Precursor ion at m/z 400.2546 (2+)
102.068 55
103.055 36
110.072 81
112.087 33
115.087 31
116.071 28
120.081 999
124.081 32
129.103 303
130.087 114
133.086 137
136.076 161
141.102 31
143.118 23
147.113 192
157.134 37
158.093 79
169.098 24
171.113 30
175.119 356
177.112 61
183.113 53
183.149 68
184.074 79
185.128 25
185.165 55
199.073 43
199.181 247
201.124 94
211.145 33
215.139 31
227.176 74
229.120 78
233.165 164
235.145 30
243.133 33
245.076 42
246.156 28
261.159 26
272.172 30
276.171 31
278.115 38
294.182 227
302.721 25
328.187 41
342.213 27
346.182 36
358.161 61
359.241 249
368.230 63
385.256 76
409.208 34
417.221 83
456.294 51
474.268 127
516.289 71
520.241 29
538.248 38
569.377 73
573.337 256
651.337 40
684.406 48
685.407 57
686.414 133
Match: ILVDIAR
Reliability: 99%
Mods: none
Monoisotopic mass: 798.4963 Da
Mass error: -2.1 ppm
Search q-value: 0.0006
From protein: T-complex protein 1 subunit eta (NCU09700, Q7S2S6)
Protein positions: 82-88
Taxon: Neurospora crassa
Residues the ladder does not order: none
Labelled peaks: y1 (175.12); y5 (573.34); y3 (359.24); a2 (199.18); y6 (686.41); y4 (474.27); y1-NH3 (158.09); b2 (227.18); internal LVD (328.19); immonium R-NH3 (112.09); y2 (246.16); y3-NH3 (342.21)

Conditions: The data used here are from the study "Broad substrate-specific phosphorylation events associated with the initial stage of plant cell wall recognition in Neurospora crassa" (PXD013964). Organism: Neurospora crassa. Sample details: strain: FGSC 2489; genotype: wild type; medium: Vogel's salts, pre-grown on 2% sucrose; treatment: glucomannodextrins; dose: 2 mM; time: 2 minute; extract: IMAC phosphopeptide enrichment. The digest was prepared with trypsin. Measured on Q Exactive.